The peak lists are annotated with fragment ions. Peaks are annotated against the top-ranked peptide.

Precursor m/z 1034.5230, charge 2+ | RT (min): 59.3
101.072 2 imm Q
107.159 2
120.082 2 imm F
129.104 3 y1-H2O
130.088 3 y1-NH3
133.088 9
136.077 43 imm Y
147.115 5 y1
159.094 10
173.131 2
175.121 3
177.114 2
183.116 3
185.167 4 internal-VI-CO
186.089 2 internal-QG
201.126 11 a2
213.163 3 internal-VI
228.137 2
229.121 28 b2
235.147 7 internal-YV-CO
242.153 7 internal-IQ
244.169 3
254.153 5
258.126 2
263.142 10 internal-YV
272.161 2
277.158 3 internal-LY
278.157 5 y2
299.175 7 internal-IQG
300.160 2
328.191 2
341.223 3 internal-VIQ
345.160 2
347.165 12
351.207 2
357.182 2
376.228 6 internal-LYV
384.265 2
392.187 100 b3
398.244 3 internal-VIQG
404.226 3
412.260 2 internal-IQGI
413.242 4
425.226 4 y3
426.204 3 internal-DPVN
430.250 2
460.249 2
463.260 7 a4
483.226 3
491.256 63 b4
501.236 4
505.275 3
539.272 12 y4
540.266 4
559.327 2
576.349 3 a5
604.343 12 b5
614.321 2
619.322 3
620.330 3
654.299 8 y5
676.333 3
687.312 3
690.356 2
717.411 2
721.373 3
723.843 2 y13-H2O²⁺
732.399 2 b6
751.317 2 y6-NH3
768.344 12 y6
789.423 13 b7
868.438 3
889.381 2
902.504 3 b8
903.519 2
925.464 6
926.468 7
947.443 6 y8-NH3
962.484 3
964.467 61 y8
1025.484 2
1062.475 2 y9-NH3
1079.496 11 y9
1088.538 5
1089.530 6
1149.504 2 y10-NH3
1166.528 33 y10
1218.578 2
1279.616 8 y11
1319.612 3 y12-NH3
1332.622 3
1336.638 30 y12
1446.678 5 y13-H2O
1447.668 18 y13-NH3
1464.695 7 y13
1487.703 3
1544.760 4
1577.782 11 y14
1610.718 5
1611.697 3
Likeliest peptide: DLYVIQGISDPVNDNFMK (99%)
Formula: C92H142N22O30S
Calculated monoisotopic mass: 2066.9983 Da
Bonds covered: 15 of 17
Order taken from the database: D1-L2, P11-V12

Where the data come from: Sample details: material: bacterial cells; medium: meat simulation medium; time: exponential growth phase. Protein cleavage by trypsin. Measured on Q Exactive HF-X (HCD).